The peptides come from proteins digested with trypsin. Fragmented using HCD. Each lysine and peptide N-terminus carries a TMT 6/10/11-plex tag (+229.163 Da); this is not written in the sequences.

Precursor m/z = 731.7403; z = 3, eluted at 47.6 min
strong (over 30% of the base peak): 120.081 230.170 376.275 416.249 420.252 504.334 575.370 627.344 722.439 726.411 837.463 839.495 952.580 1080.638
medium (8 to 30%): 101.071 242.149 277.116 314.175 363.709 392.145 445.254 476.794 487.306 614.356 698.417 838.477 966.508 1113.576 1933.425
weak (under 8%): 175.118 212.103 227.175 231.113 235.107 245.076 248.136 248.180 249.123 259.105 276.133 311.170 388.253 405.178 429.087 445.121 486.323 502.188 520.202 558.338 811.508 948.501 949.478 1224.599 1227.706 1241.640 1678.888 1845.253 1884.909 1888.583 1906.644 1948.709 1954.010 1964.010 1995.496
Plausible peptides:
- WPNVLLQFEDFAQK, probability 90%
Share of listed intensity explained: 81%; Precursor neutral mass: 2192.199 Da; Order not shown by the fragments: P2-N3
Peak identities:
b5: 839.495
b4: 726.411
y2: 504.334
y1: 376.275
y3: 575.370
immonium F: 120.081
b6: 952.580
b3: 627.344
y5: 837.463
b1: 416.249
tag ion: 230.170
y4: 722.439
b7: 1080.638
y6: 966.508
y7: 1113.576
int FED: 392.145
int LQ: 242.149
a4: 698.417
y2-NH3: 487.306
immonium Q: 101.071
int FE: 277.116
int QFED: 520.202
y2-H2O: 486.323
int PN: 212.103
int FE-CO: 249.123
y8: 1241.640
a1: 388.253
int PNV: 311.170
y6-H2O: 948.501
int LL: 227.175
y8-NH3: 1224.599
int QF: 276.133
int ED: 245.076
int QFE: 405.178
y6-NH3: 949.478
b8: 1227.706
y3-NH3: 558.338
int FE-H2O: 259.105